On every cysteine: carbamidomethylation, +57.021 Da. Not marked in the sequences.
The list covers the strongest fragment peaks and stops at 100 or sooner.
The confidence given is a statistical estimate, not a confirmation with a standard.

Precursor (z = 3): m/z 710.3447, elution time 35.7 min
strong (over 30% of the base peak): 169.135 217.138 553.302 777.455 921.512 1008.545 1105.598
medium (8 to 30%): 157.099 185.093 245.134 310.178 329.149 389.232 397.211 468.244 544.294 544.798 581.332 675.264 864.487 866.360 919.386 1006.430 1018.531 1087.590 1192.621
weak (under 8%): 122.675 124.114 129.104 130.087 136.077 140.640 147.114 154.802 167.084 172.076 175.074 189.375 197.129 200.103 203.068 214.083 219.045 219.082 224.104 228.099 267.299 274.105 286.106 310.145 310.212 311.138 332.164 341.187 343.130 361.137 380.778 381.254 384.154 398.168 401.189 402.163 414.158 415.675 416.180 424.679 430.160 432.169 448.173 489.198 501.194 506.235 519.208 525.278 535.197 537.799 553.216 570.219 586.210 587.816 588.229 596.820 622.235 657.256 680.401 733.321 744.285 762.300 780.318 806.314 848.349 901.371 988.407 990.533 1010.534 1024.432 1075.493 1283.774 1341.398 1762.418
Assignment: LMSSSGTSDASPSGSPVLASYK
Reliability: 99%
Modifications: none; Molecular formula: C89H145N23O35S; Calculated monoisotopic mass: 2127.9994 Da; Precursor error: +6.0 ppm; Intensity explained: 81%; Cleavages seen: 16 of 21; Measured neutral mass: 2128.012 Da
Peak assignments:
553.302: y11^2+
1105.598: y11
777.455: y7
169.135: int PV-28
217.138: a2
1008.545: y10
921.512: y9
581.332: y5
1087.590: y11-18
245.134: b2
185.093: int SP
544.798: y11-18^2+ isotope
397.211: y3
389.232: y7^2+
468.244: y4
544.294: y11-18^2+
157.099: int SP-28
329.149: int SPSG
866.360: b9
864.487: y8
1192.621: y12
310.178: y2
1006.430: b11-18
919.386: b10-18
596.820: y12^2+
990.533: y10-18
147.114: y1
680.401: y6
587.816: y12-18^2+
310.212: int PVL
848.349: b9-18
274.105: int SDA
197.129: int PV
733.321: b8-18
401.189: b4-18
203.068: int SD
1024.432: b11
129.104: y1-18
332.164: b3
361.137: int GTSD
381.254: int PVLA
219.082: int MS
506.235: b5
130.087: y1-17
175.074: int SS
341.187: int GSPV
136.077: Imm-Y
167.084: int SP-18

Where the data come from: The sample was taken from Homo sapiens. Proteolytic enzyme: trypsin. Precursor fragmentation: HCD.